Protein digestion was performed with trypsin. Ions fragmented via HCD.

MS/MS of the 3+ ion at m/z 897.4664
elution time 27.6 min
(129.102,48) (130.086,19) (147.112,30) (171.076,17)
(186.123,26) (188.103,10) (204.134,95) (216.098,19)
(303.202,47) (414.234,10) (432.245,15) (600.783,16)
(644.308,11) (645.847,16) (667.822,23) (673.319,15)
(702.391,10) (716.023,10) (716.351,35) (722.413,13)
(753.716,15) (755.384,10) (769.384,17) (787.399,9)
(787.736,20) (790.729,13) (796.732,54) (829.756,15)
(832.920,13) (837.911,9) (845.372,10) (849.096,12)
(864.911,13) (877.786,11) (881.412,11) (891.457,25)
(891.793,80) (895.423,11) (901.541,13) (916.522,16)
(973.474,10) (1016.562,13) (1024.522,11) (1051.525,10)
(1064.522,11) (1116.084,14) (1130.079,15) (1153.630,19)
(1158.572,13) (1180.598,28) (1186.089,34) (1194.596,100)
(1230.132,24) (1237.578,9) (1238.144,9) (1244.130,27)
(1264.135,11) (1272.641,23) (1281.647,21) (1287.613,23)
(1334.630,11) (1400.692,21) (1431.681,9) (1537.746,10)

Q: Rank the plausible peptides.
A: NTAKLDRETEELHHDRVTLEVGK 99%

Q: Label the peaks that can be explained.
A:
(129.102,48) [y1-H2O] (130.086,19) [y1-NH3] (147.112,30) [y1] (171.076,17) [unknown]
(186.123,26) [y2-H2O] (188.103,10) [a2] (204.134,95) [y2] (216.098,19) [b2]
(303.202,47) [y3] (414.234,10) [y4-H2O] (432.245,15) [y4] (600.783,16) [unknown]
(644.308,11) [b11++] (645.847,16) [y11++] (667.822,23) [unknown] (673.319,15) [unknown]
(702.391,10) [y12++] (716.023,10) [unknown] (716.351,35) [unknown] (722.413,13) [unknown]
(753.716,15) [unknown] (755.384,10) [unknown] (769.384,17) [b13++] (787.399,9) [unknown]
(787.736,20) [unknown] (790.729,13) [unknown] (796.732,54) [unknown] (829.756,15) [unknown]
(832.920,13) [unknown] (837.911,9) [b14++] (845.372,10) [unknown] (849.096,12) [unknown]
(864.911,13) [unknown] (877.786,11) [unknown] (881.412,11) [unknown] (891.457,25) [precursor-H2O+++]
(891.793,80) [precursor-NH3+++] (895.423,11) [b15++] (901.541,13) [y8] (916.522,16) [unknown]
(973.474,10) [b16++] (1016.562,13) [y9] (1024.522,11) [y17++] (1051.525,10) [unknown]
(1064.522,11) [b18-H2O++] (1116.084,14) [unknown] (1130.079,15) [b19++] (1153.630,19) [y10]
(1158.572,13) [b10] (1180.598,28) [unknown] (1186.089,34) [b20-NH3++] (1194.596,100) [b20++]
(1230.132,24) [unknown] (1237.578,9) [unknown] (1238.144,9) [y21++] (1244.130,27) [b21++]
(1264.135,11) [b22-NH3++] (1272.641,23) [b22++] (1281.647,21) [unknown] (1287.613,23) [b11]
(1334.630,11) [unknown] (1400.692,21) [b12] (1431.681,9) [unknown] (1537.746,10) [b13]

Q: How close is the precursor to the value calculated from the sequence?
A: The computed m/z is 897.4667; the error is therefore -0.4 ppm.

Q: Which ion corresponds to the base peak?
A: m/z 1194.596 represents b20++, namely the first 20 residues (NTAKLDRETEELHHDRVTLE), charge 2+.

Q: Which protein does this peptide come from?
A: Endothelial differentiation-related factor 1 (EDF1, O60869), residues 57 to 79.

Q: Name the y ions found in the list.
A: y1, y2, y3, y4, y8, y9, y10, y11, y12, y17 and y21.